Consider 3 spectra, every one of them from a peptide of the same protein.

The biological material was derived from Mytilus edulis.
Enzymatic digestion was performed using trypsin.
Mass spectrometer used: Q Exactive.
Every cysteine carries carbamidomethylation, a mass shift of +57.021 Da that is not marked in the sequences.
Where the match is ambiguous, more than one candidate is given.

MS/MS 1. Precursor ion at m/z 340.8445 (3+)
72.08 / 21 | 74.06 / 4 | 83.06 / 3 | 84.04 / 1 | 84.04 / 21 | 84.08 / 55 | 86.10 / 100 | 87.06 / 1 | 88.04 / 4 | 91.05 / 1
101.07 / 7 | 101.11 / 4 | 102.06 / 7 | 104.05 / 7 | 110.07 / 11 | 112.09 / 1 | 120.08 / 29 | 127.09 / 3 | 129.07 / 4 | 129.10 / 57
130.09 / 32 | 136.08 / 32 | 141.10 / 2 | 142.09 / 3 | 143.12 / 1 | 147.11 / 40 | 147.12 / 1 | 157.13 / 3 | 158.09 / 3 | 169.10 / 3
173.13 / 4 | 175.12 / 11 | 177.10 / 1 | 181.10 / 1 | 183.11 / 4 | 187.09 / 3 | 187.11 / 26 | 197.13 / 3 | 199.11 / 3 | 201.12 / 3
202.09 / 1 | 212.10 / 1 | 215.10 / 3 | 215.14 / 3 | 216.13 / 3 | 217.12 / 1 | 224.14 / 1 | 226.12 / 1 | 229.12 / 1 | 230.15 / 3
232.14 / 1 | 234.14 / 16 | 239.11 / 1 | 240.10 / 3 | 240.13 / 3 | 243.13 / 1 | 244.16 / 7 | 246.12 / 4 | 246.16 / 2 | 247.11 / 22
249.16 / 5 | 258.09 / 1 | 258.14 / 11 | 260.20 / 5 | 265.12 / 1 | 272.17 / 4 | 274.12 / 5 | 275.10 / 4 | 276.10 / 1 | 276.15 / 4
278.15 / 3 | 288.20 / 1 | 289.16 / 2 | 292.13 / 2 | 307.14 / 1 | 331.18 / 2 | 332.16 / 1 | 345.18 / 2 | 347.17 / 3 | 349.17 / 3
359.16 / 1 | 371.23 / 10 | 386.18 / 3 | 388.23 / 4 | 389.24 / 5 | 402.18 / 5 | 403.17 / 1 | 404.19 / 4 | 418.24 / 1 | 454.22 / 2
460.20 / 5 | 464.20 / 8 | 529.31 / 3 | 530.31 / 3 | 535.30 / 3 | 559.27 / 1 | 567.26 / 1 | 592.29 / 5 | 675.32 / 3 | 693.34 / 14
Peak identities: imm. V (72.08) | y1++ (74.06) | imm. K-NH3 (84.08) | imm. L/I (86.10) | imm. D (88.04) | imm. K (101.11) | y1-H2O+ (129.10) | y1-NH3+ (130.09) | y1+ (147.11) | a2+ (201.12) | y2-H2O+ (216.13) | y2-NH3+ (217.12) | b2+ (229.12) | y2+ (234.14) | int TKD (345.18) | y6++ (347.17) | y3+ (349.17) | int KDD (359.16) | y8++ (454.22) | int TKDD (460.20) | y4+ (464.20) | y5+ (592.29) | y6-H2O+ (675.32) | y6+ (693.34)
Assignment: LDVTKDDSK
Confidence in the match: near certain

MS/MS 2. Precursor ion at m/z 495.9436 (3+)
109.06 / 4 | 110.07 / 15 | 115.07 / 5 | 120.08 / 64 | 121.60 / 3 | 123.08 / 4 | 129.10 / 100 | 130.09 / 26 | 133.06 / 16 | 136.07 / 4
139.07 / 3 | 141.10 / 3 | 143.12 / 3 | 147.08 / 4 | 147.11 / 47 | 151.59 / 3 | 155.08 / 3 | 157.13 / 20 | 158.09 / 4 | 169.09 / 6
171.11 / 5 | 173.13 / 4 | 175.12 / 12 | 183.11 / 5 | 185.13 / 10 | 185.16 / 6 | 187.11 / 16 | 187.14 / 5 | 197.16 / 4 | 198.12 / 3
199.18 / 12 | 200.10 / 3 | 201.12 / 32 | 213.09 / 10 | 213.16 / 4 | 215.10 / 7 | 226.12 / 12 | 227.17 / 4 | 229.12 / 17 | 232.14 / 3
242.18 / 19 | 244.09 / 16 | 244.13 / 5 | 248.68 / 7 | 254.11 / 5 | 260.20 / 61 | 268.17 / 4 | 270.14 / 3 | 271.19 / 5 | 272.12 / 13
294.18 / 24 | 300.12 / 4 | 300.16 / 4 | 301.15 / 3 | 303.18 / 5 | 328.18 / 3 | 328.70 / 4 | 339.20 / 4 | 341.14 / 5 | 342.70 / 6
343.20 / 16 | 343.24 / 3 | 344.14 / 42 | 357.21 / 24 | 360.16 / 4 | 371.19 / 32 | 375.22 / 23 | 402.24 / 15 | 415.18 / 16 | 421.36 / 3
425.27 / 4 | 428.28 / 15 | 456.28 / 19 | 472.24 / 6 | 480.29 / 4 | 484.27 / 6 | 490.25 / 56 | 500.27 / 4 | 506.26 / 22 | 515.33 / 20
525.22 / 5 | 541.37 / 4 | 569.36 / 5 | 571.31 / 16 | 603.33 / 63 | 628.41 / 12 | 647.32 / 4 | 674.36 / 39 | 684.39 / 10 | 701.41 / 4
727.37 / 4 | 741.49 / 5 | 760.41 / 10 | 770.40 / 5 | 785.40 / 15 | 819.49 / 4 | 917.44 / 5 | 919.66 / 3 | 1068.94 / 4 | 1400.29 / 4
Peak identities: y1-H2O+ (129.10) | y1-NH3+ (130.09) | y1+ (147.11) | b2+ (242.18) | y2+ (260.20) | int AID (300.16) | int DVI (328.18) | b3-H2O+ (339.20) | b6++ (342.70) | int KDV (343.20) | int IDD (344.14) | b3+ (357.21) | y3+ (375.22) | int AIDD (415.18) | a4+ (428.28) | b4+ (456.28) | y4-H2O+ (472.24) | y4+ (490.25) | a5+ (541.37) | b5+ (569.36) | y5+ (603.33) | y6+ (674.36) | b6+ (684.39) | y7-NH3+ (785.40)
Assignment: IKDVIDQAIDDLK
Confidence in the match: near certain

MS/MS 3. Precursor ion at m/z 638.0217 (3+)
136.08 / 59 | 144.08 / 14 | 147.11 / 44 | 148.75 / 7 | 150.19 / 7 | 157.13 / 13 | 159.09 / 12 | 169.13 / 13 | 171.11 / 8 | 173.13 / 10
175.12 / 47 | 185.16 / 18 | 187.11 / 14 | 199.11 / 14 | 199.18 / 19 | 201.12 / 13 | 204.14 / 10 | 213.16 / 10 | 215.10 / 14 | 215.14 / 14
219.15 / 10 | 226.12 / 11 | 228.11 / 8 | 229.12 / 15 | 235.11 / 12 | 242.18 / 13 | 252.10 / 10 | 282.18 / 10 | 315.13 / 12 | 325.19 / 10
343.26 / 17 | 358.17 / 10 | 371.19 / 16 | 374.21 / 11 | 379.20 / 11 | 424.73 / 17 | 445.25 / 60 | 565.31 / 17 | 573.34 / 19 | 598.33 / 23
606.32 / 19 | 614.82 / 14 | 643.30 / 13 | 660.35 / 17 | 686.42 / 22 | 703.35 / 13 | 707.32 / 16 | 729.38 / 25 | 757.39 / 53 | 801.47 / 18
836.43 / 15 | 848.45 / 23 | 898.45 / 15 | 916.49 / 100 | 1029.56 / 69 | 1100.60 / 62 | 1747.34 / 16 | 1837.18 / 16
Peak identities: y1+ (175.12) | b2+ (242.18) | int DQA (315.13) | y3+ (374.21) | y4+ (445.25) | y5+ (573.34) | y11-NH3++ (606.32) | y11++ (614.82) | y6+ (686.42) | y7+ (801.47) | y8+ (916.49) | y9+ (1029.56) | y10+ (1100.60)
Assignment: IKDVIDQAIDDLKAQAR
Confidence in the match: near certain

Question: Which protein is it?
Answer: Adk (MEDL_53731, A0A8S3U7C8).

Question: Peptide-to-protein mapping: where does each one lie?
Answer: IKDVIDQAIDDLK (388-400), IKDVIDQAIDDLKAQAR (388-404), LDVTKDDSK (573-581).

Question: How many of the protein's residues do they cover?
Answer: Sequence coverage: 26/712 residues, 4%.